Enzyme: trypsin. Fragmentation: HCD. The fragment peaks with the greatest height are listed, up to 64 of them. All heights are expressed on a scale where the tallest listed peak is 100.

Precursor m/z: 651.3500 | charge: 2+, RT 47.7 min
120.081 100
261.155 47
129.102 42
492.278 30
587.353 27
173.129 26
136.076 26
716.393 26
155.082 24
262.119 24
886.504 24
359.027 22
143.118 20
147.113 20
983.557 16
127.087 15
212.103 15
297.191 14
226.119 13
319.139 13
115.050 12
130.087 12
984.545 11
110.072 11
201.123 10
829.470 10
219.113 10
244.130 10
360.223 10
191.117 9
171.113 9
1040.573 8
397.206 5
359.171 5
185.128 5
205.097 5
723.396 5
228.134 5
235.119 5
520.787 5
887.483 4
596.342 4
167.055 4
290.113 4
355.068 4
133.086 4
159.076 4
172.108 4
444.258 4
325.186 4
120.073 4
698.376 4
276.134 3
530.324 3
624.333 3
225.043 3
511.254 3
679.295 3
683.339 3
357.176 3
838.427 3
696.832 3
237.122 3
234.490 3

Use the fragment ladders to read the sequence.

Given a precursor m/z of 651.3500 and a charge of 2+, the neutral mass equals 1300.685 Da.

y series, C-terminal end first, starting from the mass of water plus a proton (19.018):
y1 147.113: +128.095 = K
y2 261.155: +114.042 = N
y3 360.223: +99.068 = V
y5 530.324: +170.101 = a gap that fits A + V, or G + L/I (order open)
y6 587.353: +57.029 = G
y7 716.393: +129.040 = E
y8 829.470: +113.077 = L/I
y9 886.504: +57.034 = G
y10 983.557: +97.053 = P
y11 1040.573: +57.016 = G
Delta mass, final y ion to intact peptide (MH+): 261.12 = a gap that fits F + N (order open)

With a proton (1.007) as the starting point, the b ladder from the N-terminus reads:
b(n) 115.050: +114.043 = tentatively N, or G + G
b(n) 262.119: +147.069 = F
b(n) 319.139: +57.020 = G

Putting the steps together: [114.043 Da]FGPGLEG[170.101 Da]VNK. This is not a full sequence. Each L may be isoleucine.

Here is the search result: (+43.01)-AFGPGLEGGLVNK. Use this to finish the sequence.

(+43.01)-A weighs 114.043, for the gap of 114.043.
GL weighs 170.106, for the gap of 170.101.
Peptide mass: 1300.678 Da (calculated).

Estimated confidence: 90%
Fragment annotation:
m/z 115.050: b1
m/z 120.081: imm(F)
m/z 127.087: GP-CO internal
m/z 129.102: y1-H2O
m/z 130.087: y1-NH3
m/z 143.118: GL-CO internal
m/z 147.113: y1
m/z 155.082: GP internal
m/z 171.113: GL internal
m/z 205.097: FG internal
m/z 212.103: GPG internal
m/z 228.134: GGL internal
m/z 244.130: y2-NH3
m/z 261.155: y2
m/z 262.119: b2
m/z 319.139: b3
m/z 325.186: GPGL internal
m/z 357.176: GLEG internal
m/z 359.171: FGPG internal
m/z 360.223: y3
m/z 397.206: PGLE internal
m/z 492.278: y10^2
m/z 511.254: PGLEGG internal
m/z 520.787: y11^2
m/z 530.324: y5
m/z 587.353: y6
m/z 698.376: y7-H2O
m/z 716.393: y7
m/z 829.470: y8
m/z 886.504: y9
m/z 983.557: y10
m/z 1040.573: y11